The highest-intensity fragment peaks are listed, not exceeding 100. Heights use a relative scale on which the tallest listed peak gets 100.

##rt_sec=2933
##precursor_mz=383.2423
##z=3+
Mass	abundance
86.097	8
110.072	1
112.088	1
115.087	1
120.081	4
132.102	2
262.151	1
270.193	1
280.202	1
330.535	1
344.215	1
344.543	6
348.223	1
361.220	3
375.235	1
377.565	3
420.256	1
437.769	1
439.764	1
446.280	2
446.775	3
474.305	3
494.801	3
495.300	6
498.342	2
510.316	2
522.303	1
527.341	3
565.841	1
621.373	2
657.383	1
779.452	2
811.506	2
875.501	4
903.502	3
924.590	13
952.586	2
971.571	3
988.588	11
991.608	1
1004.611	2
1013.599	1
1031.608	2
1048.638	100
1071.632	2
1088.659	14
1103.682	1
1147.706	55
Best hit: RLTRFLSRV - 90%
Elemental formula: C51H90N18O12; Theoretical neutral mass: 1146.6986 Da; Precursor error: +5.7 ppm; Matched intensity: 32%; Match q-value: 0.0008; Source protein: G1/S-specific cyclin-D1 (CCND1, P24385); Location: 228-236; Precursor neutral mass: 1146.705 Da
Fragment assignments: 361.220 (y3+) | 474.305 (y4+) | 621.373 (y5+) | 439.764 (y7++) | 991.608 (y8+) | 270.193 (b2+) | 527.341 (b4+) | 437.769 (b7++) | 510.316 (b4-NH3+) | 657.383 (b5-NH3+) | 1013.599 (b8-NH3+) | 377.565 (precursor-NH3+++) | 1147.706 (precursor+) | 86.097 (immonium L/I) | 112.088 (immonium R-NH3) | 120.081 (immonium F)

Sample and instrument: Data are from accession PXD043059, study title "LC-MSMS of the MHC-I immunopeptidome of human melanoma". Sample species: Homo sapiens. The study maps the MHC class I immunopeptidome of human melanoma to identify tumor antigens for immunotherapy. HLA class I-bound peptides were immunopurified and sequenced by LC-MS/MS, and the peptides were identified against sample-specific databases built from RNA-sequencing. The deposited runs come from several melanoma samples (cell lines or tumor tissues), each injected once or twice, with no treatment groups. Undigested sample; no protease applied. MS used: orbitrap.